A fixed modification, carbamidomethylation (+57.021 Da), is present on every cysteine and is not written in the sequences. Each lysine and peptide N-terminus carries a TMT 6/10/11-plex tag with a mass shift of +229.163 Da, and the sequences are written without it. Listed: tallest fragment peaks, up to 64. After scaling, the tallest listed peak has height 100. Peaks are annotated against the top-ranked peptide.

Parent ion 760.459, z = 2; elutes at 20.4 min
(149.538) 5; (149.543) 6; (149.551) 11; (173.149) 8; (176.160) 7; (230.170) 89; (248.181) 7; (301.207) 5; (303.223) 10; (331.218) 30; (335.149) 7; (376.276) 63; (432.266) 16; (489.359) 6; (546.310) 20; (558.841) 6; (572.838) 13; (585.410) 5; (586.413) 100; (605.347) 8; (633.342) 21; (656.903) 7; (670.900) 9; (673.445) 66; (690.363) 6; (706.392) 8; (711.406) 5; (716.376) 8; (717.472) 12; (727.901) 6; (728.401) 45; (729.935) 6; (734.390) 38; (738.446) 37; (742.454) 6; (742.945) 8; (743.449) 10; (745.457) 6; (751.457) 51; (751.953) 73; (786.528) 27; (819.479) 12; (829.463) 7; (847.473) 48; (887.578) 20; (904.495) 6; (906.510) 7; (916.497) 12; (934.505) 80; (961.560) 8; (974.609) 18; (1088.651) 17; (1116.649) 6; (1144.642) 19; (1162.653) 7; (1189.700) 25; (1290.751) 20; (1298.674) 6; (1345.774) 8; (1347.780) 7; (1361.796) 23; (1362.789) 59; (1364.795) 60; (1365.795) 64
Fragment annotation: [(376.28, "y1"), (489.36, "y2"), (586.41, "y3"), (673.45, "y4"), (786.53, "y5"), (887.58, "y6"), (974.61, "y7"), (1088.65, "y8"), (1189.70, "y9"), (331.22, "b1"), (432.27, "b2"), (546.31, "b3"), (633.34, "b4"), (734.39, "b5"), (847.47, "b6"), (934.51, "b7"), (1144.64, "b9"), (716.38, "b5-H2O"), (829.46, "b6-H2O"), (916.50, "b7-H2O"), (303.22, "a1"), (605.35, "a4"), (706.39, "a5"), (819.48, "a6"), (906.51, "a7"), (1116.65, "a9"), (751.46, "prec-H2O++"), (230.17, "tag ion"), (751.95, "prec-H2O++ iso1")]
Candidate: TTNSTLSPLK
P(correct): 0.99
Modified residues: only the fixed ones
Chemical formula: C61[13C]8H120N14[15N]2O21
Intensity explained: 64%
Bond coverage: 9 of 9
Protein: Tektin-2 (TEKT2, Q9UIF3)
Protein's organism: Homo sapiens

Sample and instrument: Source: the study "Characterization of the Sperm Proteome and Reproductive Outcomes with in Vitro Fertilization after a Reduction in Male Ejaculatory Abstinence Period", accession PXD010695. Sample from Homo sapiens. Sample conditions: material: sperm from semen; clinical group: normal. Protease used: trypsin. Acquisition: HCD on Orbitrap Fusion.